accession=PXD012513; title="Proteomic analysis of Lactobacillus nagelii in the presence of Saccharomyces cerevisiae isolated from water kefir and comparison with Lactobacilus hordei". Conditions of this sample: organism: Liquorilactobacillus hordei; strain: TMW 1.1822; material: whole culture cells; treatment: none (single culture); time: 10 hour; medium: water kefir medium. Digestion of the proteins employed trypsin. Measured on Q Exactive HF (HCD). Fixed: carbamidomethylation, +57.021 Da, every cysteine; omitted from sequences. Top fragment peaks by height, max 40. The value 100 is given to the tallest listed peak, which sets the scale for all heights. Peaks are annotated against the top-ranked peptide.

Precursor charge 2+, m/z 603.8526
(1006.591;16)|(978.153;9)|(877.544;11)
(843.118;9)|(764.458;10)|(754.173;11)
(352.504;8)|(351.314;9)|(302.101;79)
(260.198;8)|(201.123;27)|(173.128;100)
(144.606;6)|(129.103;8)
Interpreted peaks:
260.198 → y2
764.458 → y6
877.544 → y7
1006.591 → y8
201.123 → b2
129.103 → y1-18
173.128 → a2
First choice: SLELYEVILK [good, 90%]
Molecular formula: C57H95N11O17; Mass error: -0.1 ppm; Explained intensity: 58%; Organism: Liquorilactobacillus hordei; Observed mass: 1205.691 Da; Residues the ladder does not order: S1-L2, Y5-I8, L9-K10